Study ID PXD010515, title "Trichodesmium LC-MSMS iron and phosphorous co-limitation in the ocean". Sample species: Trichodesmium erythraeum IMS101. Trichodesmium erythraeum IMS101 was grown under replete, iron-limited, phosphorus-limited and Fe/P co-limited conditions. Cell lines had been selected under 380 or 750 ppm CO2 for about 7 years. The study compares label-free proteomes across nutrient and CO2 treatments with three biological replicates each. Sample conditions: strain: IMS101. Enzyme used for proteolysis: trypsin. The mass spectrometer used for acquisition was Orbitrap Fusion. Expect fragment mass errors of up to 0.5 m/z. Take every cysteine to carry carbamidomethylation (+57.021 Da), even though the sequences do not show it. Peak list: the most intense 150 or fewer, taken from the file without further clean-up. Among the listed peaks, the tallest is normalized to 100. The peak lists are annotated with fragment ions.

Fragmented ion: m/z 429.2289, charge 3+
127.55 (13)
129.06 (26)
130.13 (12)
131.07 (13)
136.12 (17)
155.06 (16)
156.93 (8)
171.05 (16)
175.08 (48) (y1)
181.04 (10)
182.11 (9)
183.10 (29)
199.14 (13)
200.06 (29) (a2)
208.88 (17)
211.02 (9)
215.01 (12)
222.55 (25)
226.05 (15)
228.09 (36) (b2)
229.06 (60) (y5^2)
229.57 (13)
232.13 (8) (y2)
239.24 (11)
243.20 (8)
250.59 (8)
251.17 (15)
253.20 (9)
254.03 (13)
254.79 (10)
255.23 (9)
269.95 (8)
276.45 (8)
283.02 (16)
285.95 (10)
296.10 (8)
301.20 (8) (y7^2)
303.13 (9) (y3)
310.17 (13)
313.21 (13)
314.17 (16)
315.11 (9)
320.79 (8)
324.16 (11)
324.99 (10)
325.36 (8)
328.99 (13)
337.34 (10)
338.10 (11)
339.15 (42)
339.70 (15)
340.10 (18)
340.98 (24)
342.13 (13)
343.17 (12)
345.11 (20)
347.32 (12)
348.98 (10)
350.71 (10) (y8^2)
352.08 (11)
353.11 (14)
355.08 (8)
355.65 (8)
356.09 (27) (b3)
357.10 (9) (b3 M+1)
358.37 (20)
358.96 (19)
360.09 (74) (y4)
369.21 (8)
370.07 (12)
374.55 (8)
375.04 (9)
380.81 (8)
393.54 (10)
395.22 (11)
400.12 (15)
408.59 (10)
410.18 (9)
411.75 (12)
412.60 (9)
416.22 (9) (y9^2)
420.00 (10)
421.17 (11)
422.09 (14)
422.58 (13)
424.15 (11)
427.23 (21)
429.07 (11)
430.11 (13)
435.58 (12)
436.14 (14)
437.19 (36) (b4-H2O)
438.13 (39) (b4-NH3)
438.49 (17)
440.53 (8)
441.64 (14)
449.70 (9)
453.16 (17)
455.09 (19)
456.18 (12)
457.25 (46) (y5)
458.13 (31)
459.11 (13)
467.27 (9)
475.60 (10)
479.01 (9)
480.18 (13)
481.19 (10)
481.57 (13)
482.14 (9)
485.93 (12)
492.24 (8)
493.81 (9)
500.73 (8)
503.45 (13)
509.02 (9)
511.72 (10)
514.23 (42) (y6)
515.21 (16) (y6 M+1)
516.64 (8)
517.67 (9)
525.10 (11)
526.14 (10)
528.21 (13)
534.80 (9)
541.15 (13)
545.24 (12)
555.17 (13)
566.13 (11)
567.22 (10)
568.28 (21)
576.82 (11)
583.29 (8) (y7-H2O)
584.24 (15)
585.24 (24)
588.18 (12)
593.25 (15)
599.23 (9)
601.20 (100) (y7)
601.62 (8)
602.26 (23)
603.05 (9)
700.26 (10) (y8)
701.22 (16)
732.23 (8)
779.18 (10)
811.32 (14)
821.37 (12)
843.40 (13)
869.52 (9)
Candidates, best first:
1) QVQVMVSGPGAGR (0.99)
Modifications: none; Elemental formula: C53H92N18O17S; Theoretical neutral mass: 1284.6609 Da; Precursor mass error: +3.1 ppm; Backbone bonds with an ion: 11 of 12; From protein: Small ribosomal subunit protein uS11 (rpsK, Q110D0); Residues: 83-95; Taxon: Trichodesmium erythraeum; Order taken from the database: Q1-V2